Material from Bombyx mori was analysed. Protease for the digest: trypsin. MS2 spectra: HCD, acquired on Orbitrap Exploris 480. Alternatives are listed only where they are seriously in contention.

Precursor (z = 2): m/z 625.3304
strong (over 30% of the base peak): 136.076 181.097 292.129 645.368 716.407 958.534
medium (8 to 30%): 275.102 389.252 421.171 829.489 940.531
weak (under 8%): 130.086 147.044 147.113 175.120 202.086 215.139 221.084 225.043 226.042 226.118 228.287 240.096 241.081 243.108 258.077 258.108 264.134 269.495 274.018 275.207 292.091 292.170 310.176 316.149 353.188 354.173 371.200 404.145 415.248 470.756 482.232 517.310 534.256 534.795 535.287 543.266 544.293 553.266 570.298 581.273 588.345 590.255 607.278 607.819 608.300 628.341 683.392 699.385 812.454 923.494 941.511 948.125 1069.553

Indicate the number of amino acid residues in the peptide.
A total of 11 residues.

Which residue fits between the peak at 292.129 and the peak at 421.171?
A gap of 129.042 fits glutamate (E), residue mass 129.043.

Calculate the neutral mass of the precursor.
Multiplying (m/z − 1.00728) by 2 gives a neutral mass of 1248.646 Da.

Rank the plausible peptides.
* YQELAGAQNKK - firm

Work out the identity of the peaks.
147.113 y1
275.207 y2
389.252 y3
517.310 y4
588.345 y5
645.368 y6
716.407 y7
829.489 y8
415.248 y8++
958.534 y9
292.129 b2
421.171 b3
534.256 b4
130.086 y1-NH3
628.341 y6-NH3
699.385 y7-NH3
941.511 y9-NH3
534.795 y10-H2O++
535.287 y10-NH3++
275.102 b2-NH3
404.145 b3-NH3
264.134 a2
240.096 int(QE-H2O)
243.108 int(QN)
258.108 int(QE)
136.076 immonium Y

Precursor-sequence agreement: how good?
Error 0.0 ppm vs. calculated m/z 625.3304.

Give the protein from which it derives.
Elongation factor 1-gamma (692391, A0A8R2DL95), residues 264 to 274; it is shared, with other genes numbering 1.

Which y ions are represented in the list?
y1, y2, y3, y4, y5, y6, y7, y8 and y9.

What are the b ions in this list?
b2, b3 and b4.